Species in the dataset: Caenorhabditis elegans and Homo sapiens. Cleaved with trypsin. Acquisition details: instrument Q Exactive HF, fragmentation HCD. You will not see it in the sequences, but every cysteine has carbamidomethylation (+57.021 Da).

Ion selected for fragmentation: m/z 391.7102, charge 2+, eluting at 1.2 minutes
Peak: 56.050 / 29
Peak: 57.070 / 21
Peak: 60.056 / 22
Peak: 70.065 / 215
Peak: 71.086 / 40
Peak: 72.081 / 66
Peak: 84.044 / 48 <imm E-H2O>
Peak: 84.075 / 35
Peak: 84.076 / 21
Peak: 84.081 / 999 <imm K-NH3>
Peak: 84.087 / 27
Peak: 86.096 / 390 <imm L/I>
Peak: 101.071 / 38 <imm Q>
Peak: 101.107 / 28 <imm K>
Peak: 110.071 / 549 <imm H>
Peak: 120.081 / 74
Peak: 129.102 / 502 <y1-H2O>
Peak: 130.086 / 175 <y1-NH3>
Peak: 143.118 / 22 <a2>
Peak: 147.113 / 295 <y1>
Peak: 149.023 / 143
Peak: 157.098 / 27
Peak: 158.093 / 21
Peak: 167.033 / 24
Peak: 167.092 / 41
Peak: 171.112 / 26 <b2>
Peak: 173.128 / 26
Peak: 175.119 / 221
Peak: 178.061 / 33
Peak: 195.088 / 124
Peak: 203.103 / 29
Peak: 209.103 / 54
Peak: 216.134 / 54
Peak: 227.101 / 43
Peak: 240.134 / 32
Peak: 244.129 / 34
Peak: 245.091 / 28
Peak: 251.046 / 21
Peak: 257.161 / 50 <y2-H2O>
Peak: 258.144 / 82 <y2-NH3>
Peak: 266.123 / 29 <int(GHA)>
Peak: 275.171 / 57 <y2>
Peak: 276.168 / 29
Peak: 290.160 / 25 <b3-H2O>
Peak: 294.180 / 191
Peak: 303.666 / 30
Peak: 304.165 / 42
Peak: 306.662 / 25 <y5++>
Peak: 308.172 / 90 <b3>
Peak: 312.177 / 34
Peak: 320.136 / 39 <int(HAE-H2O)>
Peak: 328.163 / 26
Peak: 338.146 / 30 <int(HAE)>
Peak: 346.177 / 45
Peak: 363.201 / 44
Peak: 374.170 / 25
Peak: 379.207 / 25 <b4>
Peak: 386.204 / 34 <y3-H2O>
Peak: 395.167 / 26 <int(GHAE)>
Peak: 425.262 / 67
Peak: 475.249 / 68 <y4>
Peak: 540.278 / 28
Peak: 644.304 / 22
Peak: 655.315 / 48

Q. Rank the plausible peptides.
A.
1. LGHAEQK: 0.99

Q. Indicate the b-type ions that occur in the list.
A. b2, b3 and b4.

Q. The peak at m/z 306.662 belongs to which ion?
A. m/z 306.662 corresponds to y5++, i.e. the last 5 residues (HAEQK), charge 2+.

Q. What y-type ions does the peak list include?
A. y1, y2, y4 and y5.

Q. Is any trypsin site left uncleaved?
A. No missed sites.